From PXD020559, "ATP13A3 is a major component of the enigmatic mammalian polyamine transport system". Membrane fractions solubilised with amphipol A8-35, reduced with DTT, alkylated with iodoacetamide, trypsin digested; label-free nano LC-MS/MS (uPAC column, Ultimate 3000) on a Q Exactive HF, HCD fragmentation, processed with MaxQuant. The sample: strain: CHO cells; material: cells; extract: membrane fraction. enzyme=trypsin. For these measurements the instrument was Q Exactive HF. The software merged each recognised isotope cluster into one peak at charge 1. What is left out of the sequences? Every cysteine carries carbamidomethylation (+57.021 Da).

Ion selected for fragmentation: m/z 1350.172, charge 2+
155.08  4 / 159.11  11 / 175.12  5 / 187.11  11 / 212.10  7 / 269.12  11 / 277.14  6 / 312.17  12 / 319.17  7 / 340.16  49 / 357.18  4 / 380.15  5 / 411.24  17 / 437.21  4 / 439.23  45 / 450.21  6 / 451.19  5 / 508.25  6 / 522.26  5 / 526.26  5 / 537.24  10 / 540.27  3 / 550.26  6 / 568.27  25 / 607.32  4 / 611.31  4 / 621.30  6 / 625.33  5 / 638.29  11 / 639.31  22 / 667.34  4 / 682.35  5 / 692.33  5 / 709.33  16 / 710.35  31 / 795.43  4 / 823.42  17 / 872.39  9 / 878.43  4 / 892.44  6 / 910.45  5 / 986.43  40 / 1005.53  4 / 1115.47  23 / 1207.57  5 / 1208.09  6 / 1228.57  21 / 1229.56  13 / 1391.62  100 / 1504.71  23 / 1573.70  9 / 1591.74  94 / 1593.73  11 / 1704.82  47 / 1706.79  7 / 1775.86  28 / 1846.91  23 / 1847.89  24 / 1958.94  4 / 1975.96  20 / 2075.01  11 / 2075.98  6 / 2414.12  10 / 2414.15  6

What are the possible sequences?
SVVPGGGAVEAALSIYLENYATSMGSR
Match confidence: confident

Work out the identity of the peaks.
internal PG 155.08 | a2 159.11 | y1 175.12 | b2 187.11 | internal PGG 212.10 | internal PGGG 269.12 | y3 319.17 | internal PGGGA 340.16 | internal PGGGAV 439.23 | y4 450.21 | y5 537.24 | b8-H2O 607.32 | b8 625.33 | y6 638.29 | y7 709.33 | y8 872.39 | y9 986.43 | y10 1115.47 | y24++ 1207.57 | y11 1228.57 | y12 1391.62 | y13 1504.71 | y14-H2O 1573.70 | y14 1591.74 | y15 1704.82 | y16 1775.86 | y17 1846.91 | y18-NH3 1958.94 | y18 1975.96 | y19 2075.01 | y24 2414.15